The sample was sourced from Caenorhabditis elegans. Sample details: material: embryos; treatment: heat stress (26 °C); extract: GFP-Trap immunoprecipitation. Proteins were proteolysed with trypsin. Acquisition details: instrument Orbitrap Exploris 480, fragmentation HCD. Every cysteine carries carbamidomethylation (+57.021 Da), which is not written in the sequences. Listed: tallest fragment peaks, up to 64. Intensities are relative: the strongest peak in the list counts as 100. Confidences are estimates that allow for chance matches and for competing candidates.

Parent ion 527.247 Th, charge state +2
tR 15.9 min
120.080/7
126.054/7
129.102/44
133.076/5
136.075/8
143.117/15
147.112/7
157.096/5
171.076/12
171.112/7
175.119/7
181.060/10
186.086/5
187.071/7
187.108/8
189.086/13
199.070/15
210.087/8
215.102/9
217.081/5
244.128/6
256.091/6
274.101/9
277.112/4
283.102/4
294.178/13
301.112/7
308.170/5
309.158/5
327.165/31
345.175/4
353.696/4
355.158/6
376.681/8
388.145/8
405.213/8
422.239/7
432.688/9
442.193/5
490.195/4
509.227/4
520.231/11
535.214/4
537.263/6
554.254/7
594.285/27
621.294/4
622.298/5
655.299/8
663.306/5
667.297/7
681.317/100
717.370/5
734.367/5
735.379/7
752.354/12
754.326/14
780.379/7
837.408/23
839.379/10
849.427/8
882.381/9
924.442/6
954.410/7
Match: ESGVSGDQFK
Reliability: near certain
Other possibilities: none
Mods: none
Molecular formula: C44H68N12O18
Calculated mass: 1052.4775 Da
Share of listed intensity explained: 55%
Bond coverage: 9 of 9
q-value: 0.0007
Precursor neutral mass: 1052.479 Da
Assigned peaks:
120.08  imm(F)
129.10  y1-H2O
147.11  y1
157.10  internal GV
187.11  internal VS
189.09  a2
199.07  b2-H2O
217.08  b2
244.13  internal SGV
256.09  b3-H2O
274.10  b3
294.18  y2
301.11  internal GDQ
355.16  b4-H2O
388.15  internal SGDQ
405.21  y3-NH3
422.24  y3
442.19  b5-H2O
520.23  y4-NH3
537.26  y4
594.29  y5
663.31  y6-H2O
681.32  y6
780.38  y7
837.41  y8
924.44  y9